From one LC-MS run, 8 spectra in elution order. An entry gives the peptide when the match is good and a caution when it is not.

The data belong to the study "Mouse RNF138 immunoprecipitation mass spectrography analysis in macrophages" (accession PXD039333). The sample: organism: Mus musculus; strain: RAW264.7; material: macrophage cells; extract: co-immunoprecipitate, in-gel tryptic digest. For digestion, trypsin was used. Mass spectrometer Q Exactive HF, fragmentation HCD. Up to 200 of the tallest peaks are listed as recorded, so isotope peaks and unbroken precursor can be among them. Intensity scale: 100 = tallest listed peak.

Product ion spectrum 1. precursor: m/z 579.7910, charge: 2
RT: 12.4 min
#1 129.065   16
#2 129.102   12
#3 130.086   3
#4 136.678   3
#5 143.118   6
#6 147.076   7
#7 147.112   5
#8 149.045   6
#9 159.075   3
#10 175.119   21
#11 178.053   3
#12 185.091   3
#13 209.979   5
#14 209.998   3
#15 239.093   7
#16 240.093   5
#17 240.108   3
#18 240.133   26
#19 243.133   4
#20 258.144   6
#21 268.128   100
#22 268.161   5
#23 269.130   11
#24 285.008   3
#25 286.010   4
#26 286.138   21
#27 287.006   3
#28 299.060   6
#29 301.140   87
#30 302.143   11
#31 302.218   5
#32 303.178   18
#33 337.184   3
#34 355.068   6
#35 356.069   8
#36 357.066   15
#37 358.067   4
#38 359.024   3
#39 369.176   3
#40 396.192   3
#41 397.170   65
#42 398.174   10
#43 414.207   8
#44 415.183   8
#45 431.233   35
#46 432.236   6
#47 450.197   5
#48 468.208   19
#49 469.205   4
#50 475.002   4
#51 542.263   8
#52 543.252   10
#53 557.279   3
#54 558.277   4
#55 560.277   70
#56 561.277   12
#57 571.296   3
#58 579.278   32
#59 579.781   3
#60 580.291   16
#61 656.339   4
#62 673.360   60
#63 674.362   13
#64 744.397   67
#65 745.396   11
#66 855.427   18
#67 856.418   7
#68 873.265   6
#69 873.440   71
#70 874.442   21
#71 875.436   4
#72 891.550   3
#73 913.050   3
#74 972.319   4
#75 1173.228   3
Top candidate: [Formyl]-EKEALEQQR
Posterior probability: 0.70
Runners-up: EK[Formyl]EALEQQR (0.20)
Same sequence; the site is what is uncertain.
Explained peaks (first sequence): 175.12 = y1, 243.13 = int(LE), 258.14 = a2, 268.13 = b2-18, 269.13 = b2-18 isotope, 286.14 = b2, 303.18 = y2, 337.18 = y5^2, 397.17 = b3-18, 398.17 = b3-18 isotope, 414.21 = y3-17, 415.18 = b3, 431.23 = y3, 432.24 = y3 isotope, 468.21 = b4-18, 469.21 = b4-18 isotope, 542.26 = y4-18, 543.25 = y4-17, 560.28 = y4, 561.28 = y4 isotope, 656.34 = y5-17, 673.36 = y5, 674.36 = y5 isotope, 744.40 = y6, 745.40 = y6 isotope, 855.43 = y7-18, 856.42 = y7-18 isotope, 873.44 = y7, 874.44 = y7 isotope, 875.44 = y7 2nd isotope

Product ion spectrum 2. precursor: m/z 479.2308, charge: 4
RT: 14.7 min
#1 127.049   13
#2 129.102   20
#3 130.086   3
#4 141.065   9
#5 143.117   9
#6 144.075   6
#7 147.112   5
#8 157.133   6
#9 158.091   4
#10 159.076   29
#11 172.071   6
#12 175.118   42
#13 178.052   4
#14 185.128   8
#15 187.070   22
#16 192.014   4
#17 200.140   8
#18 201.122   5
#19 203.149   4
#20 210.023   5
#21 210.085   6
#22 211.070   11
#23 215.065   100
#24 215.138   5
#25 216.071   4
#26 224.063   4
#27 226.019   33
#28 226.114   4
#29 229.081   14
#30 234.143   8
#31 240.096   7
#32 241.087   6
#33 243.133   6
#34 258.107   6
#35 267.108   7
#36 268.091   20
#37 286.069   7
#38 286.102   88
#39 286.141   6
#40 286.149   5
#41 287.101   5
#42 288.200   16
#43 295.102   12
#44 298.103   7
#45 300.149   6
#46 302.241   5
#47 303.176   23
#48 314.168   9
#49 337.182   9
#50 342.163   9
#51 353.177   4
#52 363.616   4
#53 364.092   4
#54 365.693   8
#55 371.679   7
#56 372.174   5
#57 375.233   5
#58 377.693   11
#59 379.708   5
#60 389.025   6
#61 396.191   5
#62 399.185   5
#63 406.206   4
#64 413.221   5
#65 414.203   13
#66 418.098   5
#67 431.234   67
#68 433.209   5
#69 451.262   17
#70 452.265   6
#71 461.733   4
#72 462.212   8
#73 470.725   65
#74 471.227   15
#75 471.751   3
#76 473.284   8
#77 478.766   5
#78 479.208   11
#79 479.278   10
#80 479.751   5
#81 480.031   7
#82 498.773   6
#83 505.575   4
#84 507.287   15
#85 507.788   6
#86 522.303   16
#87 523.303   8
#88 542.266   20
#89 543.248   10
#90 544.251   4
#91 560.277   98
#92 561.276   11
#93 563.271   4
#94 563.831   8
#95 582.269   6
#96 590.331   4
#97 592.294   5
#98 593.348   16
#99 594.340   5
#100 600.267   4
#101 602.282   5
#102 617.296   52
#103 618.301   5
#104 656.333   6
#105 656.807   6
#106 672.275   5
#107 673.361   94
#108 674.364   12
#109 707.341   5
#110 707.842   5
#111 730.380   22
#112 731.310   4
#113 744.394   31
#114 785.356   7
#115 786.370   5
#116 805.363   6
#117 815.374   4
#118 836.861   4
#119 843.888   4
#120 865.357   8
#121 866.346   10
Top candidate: IGGGDTTEHIQTH[Carbamidomethyl]FESK
Posterior probability: 0.20
Runners-up: IGGGDTTEHIQTHFE[Carbamidomethyl]SK (0.10)
Same sequence; the site is what is uncertain.
Explained peaks (first sequence): 129.10 = y1-18, 130.09 = y1-17, 143.12 = a2, 147.11 = y1, 200.14 = a3, 234.14 = y2, 505.58 = y12^3, 592.29 = y9^2, 602.28 = b7, 656.81 = y10^2, 707.34 = y11^2, 707.84 = y11^2 isotope, 731.31 = b8, 805.36 = y6, 815.37 = y13^2, 843.89 = y14^2

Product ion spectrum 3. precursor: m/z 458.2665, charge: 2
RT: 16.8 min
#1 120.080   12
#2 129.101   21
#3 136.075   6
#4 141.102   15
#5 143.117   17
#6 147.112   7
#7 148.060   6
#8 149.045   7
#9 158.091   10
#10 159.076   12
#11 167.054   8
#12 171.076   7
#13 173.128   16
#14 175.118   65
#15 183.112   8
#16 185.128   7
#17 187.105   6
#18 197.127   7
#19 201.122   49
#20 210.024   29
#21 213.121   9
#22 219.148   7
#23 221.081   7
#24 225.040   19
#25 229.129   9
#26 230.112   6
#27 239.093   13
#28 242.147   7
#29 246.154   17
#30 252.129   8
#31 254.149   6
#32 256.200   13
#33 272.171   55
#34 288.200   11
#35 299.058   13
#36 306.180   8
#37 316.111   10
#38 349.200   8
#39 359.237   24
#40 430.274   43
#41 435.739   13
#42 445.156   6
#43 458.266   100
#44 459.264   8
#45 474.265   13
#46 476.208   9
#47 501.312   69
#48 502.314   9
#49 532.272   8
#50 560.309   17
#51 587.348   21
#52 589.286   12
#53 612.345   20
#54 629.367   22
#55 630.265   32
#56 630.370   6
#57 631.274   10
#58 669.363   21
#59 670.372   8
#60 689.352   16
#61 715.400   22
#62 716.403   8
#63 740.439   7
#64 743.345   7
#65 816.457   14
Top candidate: VTQLLE[Carbamidomethyl]R
Posterior probability: 0.70
Runners-up: none in contention
Explained peaks: 158.09 = y1-17, 173.13 = a2, 175.12 = y1, 183.11 = b2-18, 201.12 = b2, 349.20 = y5-18^2, 458.27 = precursor^2, 474.27 = y3, 587.35 = y4, 715.40 = y5, 716.40 = y5 isotope, 816.46 = y6

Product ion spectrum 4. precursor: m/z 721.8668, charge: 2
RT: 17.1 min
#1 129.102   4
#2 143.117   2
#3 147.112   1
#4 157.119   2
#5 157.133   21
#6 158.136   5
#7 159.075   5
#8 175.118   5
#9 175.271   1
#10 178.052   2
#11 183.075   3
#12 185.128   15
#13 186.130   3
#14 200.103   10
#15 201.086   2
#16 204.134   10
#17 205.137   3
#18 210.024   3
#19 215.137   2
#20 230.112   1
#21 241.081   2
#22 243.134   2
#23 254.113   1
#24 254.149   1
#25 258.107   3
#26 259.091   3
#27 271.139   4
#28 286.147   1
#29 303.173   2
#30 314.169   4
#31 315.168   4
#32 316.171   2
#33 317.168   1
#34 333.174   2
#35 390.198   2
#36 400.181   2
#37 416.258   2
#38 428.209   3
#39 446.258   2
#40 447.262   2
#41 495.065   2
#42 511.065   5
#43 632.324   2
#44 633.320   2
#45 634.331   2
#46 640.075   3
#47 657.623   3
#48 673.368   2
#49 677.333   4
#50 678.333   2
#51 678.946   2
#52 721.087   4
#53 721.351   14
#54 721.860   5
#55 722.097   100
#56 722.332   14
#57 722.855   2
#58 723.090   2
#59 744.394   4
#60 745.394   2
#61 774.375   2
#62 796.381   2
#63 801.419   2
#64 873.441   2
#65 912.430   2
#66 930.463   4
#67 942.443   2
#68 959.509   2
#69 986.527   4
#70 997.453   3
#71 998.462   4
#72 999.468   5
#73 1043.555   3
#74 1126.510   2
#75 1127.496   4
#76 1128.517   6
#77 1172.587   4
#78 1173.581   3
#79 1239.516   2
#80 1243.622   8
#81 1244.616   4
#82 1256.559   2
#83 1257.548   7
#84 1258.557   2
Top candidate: AQAELE[Carbamidomethyl]AQELQR
Posterior probability: 0.70
Runners-up: none in contention
Explained peaks: 175.12 = y1, 183.08 = b2-17, 200.10 = b2, 254.11 = b3-17, 271.14 = b3, 286.15 = y2-17, 303.17 = y2, 314.17 = int(AEL), 400.18 = b4, 416.26 = y3, 673.37 = y5, 677.33 = y11-18^2, 721.86 = precursor^2, 744.39 = y6, 745.39 = y6 isotope, 930.46 = y7, 1043.56 = y8, 1172.59 = y9, 1173.58 = y9 isotope, 1243.62 = y10, 1244.62 = y10 isotope

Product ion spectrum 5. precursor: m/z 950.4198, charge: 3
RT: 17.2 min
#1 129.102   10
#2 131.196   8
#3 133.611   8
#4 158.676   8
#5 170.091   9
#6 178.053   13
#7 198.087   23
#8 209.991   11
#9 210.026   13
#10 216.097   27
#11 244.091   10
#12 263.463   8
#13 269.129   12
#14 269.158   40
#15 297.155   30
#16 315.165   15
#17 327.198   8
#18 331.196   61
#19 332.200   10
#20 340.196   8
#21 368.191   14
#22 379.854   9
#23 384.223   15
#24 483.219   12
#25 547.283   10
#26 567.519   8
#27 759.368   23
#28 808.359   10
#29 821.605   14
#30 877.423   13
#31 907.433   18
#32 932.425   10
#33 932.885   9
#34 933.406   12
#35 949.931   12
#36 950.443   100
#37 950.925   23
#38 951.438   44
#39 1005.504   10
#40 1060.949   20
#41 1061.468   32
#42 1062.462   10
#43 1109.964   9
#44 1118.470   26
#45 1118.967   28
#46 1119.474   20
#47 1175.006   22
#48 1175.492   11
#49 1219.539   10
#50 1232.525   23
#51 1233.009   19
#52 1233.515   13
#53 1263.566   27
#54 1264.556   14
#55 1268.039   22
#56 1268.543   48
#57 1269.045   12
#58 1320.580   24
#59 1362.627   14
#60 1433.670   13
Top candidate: GGTVADLDEQD[Carbamidomethyl]EEAVTTGGKEDEDPSK
Posterior probability: 0.10
Runners-up: GGTVADLDEQDE[Carbamidomethyl]EAVTTGGKEDEDPSK (0.10); GGTVADLDEQDEE[Carbamidomethyl]AVTTGGKEDEDPSK (0.10); GGTVADLDE[Carbamidomethyl]QDEEAVTTGGKEDEDPSK (0.05)
Same sequence; the site is what is uncertain.
Explained peaks (first sequence): 129.10 = y1-18, 198.09 = b3-18, 216.10 = b3, 297.16 = b4-18, 315.17 = b4, 331.20 = y3, 332.20 = y3 isotope, 368.19 = b5-18, 483.22 = b6-18, 1060.95 = y19^2, 1061.47 = y10, 1062.46 = y10 isotope, 1109.96 = y20-17^2, 1118.47 = y20^2, 1118.97 = y20^2 isotope, 1119.47 = y20^2 2nd isotope, 1175.01 = y21^2, 1175.49 = y21^2 isotope, 1232.53 = y22^2, 1233.01 = y22^2 isotope, 1233.52 = y22^2 2nd isotope, 1263.57 = y12, 1264.56 = y12 isotope, 1268.04 = y23^2, 1268.54 = y23^2 isotope, 1269.05 = y23^2 2nd isotope, 1362.63 = y13, 1433.67 = y14

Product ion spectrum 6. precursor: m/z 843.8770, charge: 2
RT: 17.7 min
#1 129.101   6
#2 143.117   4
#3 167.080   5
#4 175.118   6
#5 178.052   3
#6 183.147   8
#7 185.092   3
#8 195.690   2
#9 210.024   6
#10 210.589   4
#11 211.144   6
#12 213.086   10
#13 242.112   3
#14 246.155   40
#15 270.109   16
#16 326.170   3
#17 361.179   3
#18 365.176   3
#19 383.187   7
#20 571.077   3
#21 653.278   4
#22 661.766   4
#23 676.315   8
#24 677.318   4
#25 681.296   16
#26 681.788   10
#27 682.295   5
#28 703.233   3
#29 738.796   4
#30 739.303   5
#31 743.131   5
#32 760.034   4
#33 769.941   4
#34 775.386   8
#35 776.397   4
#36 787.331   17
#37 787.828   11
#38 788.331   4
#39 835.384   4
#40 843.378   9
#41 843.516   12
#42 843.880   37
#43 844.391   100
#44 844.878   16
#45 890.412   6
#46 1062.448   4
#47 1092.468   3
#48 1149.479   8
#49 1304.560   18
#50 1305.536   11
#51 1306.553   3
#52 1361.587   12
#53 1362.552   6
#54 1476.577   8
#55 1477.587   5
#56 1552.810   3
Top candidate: IPDPDSD[Carbamidomethyl]DVSEVDAR
Posterior probability: 0.60
Runners-up: IPD[Carbamidomethyl]PDSDDVSEVDAR (0.10)
Same sequence; the site is what is uncertain.
Explained peaks (first sequence): 175.12 = y1, 183.15 = a2, 185.09 = int(PD-28), 211.14 = b2, 213.09 = int(PD), 246.16 = y2, 326.17 = b3, 361.18 = y3, 676.32 = y6, 677.32 = y6 isotope, 681.30 = y12^2, 681.79 = y12^2 isotope, 682.30 = y12^2 2nd isotope, 738.80 = y13^2, 739.30 = y13^2 isotope, 775.39 = y7, 776.40 = y7 isotope, 787.33 = y14^2, 787.83 = y14^2 isotope, 788.33 = y14^2 2nd isotope, 835.38 = precursor-17^2, 890.41 = y8, 1062.45 = y9, 1149.48 = y10, 1361.59 = y12, 1476.58 = y13, 1477.59 = y13 isotope

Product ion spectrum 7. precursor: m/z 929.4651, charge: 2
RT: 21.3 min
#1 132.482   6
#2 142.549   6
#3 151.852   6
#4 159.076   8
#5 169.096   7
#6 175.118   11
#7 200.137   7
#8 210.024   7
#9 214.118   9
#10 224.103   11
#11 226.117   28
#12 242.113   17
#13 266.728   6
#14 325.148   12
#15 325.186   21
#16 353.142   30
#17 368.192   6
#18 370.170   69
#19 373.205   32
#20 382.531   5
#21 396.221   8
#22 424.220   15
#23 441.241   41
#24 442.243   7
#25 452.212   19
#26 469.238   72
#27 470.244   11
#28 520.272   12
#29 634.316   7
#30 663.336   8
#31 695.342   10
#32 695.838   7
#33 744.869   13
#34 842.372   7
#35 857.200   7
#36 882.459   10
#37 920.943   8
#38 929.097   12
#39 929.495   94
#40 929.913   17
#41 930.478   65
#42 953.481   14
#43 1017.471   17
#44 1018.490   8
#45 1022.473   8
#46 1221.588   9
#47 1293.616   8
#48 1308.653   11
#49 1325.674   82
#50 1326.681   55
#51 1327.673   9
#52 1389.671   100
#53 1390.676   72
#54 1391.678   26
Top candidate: [Carbamidomethyl]-SPQVPAAQQM[Oxidation]LNFPEK
Posterior probability: 0.70
Runners-up: none in contention
Explained peaks: 169.10 = int(PA), 214.12 = a2, 224.10 = b2-18, 226.12 = int(PQ), 242.11 = b2, 325.19 = int(PQV), 353.14 = b3-17, 368.19 = int(PAAQ), 370.17 = b3, 373.21 = y3, 396.22 = int(QVPA), 441.24 = a4, 442.24 = a4 isotope, 452.21 = b4-17, 469.24 = b4, 470.24 = b4 isotope, 520.27 = y4, 634.32 = y5, 663.34 = y12-64^2, 695.34 = y12^2, 695.84 = y12^2 isotope, 744.87 = y13^2, 920.94 = precursor-17^2, 1221.59 = y10, 1325.67 = y12-64, 1326.68 = y12-64 isotope, 1327.67 = y12-64 2nd isotope, 1389.67 = y12, 1390.68 = y12 isotope, 1391.68 = y12 2nd isotope

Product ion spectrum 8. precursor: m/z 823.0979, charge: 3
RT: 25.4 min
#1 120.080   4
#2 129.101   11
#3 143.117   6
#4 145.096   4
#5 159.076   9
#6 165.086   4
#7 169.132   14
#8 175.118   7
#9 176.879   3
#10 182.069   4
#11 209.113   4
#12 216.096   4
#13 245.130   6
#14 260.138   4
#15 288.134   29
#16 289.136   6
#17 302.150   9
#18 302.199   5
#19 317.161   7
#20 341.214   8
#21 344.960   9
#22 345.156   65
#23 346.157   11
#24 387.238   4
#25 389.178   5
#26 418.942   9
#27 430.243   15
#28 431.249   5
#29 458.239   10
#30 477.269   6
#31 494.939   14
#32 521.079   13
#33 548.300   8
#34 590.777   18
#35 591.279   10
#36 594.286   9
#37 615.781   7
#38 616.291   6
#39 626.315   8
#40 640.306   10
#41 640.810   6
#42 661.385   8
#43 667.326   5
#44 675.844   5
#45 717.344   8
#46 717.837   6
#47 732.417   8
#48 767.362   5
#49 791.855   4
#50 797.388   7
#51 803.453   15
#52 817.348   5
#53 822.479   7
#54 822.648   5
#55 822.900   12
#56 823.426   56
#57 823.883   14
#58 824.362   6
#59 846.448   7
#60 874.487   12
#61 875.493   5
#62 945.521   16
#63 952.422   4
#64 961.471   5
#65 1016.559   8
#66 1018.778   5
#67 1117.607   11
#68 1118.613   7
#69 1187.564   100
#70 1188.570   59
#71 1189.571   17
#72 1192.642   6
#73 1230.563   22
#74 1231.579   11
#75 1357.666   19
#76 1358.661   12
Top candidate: KVEH[Carbamidomethyl]EISEGNVATAAAAALASAATK
Posterior probability: 0.15
Runners-up: KVEHE[Carbamidomethyl]ISEGNVATAAAAALASAATK (0.05); KVEHEISE[Carbamidomethyl]GNVATAAAAALASAATK (0.05); KVE[Carbamidomethyl]HEISEGNVATAAAAALASAATK (0.05)
Same sequence; the site is what is uncertain.
Explained peaks (first sequence): 129.10 = y1-18, 477.27 = y5, 548.30 = y6, 590.78 = b10^2, 591.28 = b10^2 isotope, 640.31 = b11^2, 640.81 = b11^2 isotope, 661.39 = y7, 667.33 = b12-17^2, 717.34 = b13-18^2, 717.84 = b13-17^2, 732.42 = y8, 797.39 = b15^2, 803.45 = y9, 874.49 = y10, 875.49 = y10 isotope, 945.52 = y11, 1016.56 = y12, 1117.61 = y13, 1118.61 = y13 isotope